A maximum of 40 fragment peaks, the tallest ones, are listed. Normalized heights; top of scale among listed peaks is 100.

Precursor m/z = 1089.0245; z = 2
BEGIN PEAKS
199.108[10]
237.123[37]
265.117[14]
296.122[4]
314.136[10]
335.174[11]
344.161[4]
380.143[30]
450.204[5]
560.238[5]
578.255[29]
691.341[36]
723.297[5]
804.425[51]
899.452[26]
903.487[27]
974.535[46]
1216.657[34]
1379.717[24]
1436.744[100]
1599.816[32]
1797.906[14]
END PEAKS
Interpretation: TYDPTYGYELAVIIQDGMK, almost certain
Modifications: none
Chemical formula: C99H149N21O32S
Theoretical neutral mass: 2176.0398 Da
Mass error: -2.5 ppm
Intensity explained: 88%
Bonds covered: 11 of 18
Order taken from the database: T1-Y2, P4-Y6, E9-L10, I14-Q15, G17-K19
Peak assignments:
BEGIN PEAKS
199.108[10] "int. PT"
237.123[37] "a2"
265.117[14] "b2"
296.122[4] "int. DPT-H2O"
314.136[10] "int. DPT"
335.174[11] "y3"
344.161[4] "?"
380.143[30] "b3"
450.204[5] "y4"
560.238[5] "b5-H2O"
578.255[29] "?"
691.341[36] "y6"
723.297[5] "b6-H2O"
804.425[51] "y7"
899.452[26] "y16^2+"
903.487[27] "y8"
974.535[46] "y9"
1216.657[34] "y11"
1379.717[24] "y12"
1436.744[100] "y13"
1599.816[32] "?"
1797.906[14] "y16"
END PEAKS

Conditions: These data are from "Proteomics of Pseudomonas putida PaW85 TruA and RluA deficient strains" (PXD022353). The sample was prepared from Pseudomonas putida KT2440. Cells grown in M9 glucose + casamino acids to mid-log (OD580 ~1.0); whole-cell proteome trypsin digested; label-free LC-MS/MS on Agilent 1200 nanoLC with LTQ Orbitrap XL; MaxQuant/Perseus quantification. Sample conditions: strain: PaW85 (KT2440 isogenic); material: whole cells; genotype: wild type; medium: M9 glucose + casamino acids; time: mid-log phase. Digested with trypsin. MS used: LTQ Orbitrap XL.